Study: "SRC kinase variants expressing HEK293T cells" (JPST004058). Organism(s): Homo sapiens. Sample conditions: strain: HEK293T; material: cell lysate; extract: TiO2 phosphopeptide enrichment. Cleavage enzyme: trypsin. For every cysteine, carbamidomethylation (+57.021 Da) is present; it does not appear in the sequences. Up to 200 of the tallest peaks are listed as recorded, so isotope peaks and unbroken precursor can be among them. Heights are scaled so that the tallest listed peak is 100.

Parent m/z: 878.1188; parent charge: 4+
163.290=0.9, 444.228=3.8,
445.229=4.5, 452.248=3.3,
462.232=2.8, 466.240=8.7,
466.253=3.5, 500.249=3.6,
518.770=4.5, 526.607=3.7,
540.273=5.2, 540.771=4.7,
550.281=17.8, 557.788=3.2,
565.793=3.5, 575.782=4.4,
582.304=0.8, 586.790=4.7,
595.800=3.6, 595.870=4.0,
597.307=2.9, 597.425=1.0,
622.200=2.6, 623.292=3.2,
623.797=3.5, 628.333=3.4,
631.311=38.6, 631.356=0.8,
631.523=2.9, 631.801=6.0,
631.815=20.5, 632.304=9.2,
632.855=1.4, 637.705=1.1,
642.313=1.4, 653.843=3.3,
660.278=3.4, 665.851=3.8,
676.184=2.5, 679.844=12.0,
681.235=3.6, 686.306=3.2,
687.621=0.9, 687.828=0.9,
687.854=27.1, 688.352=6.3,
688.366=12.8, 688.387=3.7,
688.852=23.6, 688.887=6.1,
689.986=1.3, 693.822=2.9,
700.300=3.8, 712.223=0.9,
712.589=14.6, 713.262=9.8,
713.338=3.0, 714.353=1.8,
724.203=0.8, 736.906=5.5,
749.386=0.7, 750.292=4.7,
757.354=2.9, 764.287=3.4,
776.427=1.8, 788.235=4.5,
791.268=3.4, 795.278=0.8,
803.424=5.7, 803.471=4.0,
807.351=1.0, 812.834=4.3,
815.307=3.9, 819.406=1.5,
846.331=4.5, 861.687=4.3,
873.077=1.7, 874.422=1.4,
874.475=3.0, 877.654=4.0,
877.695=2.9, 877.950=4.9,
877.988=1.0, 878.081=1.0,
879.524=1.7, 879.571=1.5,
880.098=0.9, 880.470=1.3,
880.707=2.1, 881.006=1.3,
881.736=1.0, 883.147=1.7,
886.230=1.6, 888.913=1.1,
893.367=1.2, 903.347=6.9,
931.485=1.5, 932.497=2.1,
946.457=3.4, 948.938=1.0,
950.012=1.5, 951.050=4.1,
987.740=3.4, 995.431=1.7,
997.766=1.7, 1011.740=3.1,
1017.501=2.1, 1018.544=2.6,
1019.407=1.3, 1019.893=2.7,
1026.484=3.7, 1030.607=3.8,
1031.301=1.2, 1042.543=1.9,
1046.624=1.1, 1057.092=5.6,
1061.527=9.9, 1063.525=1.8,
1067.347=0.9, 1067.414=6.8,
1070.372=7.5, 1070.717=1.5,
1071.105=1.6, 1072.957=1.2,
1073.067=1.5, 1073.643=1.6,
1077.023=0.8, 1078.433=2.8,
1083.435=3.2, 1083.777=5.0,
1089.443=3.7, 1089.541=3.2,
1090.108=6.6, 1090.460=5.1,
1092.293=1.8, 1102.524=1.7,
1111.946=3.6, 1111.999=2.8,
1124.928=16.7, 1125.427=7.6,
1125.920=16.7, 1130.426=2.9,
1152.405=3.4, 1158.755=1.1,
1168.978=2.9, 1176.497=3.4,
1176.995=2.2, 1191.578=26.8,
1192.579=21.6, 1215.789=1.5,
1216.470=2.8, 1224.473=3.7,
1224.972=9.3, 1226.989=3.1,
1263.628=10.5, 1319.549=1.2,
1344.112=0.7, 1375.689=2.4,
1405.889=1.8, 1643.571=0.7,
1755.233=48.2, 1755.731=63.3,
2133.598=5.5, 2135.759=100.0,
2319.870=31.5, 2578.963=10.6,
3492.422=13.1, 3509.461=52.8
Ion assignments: 660.28 y6, 622.20 y11 2+, 2135.76 y19, 712.59 y19 3+, 1124.93 y20 2+ +I, 750.29 y20 3+, 2319.87 y21 +A, 1224.47 y22 2+ +Q, 2578.96 y23 +M, 550.28 b5, 803.42 b8 +PGV, 931.49 b9 +Q, 466.24 b9 2+, 595.80 b11 2+ +MQ, 631.31 b12 2+ +A, 687.85 b13 2+ +I, 1083.44 b30 3+, 1019.41 y19-H3PO4 2+, 586.79 b11-H2O 2+, 1755.23 parent 2+, 3509.46 parent, 444.23 internal MQAI, 688.35 b13 2+ isotope, 1083.78 b30 3+ isotope, 1125.43 y20 2+ isotope, 1125.92 y20 2+ 2nd isotope, 1224.97 y22 2+ isotope, 1755.73 parent 2+ isotope
ID: MLPHAPGVQMQAIPEDAVHEDS(+79.97)GDEDGEDPDK (0.90)
Formula: C142H218N39O59PS2
Calculated monoisotopic mass: 3508.4436 Da
Mass error: +0.7 ppm
Bonds covered: 10 of 31
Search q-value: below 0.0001
Source protein: Histone deacetylase 2 (HDAC2, Q92769)
Location: 373-404
Organism: Homo sapiens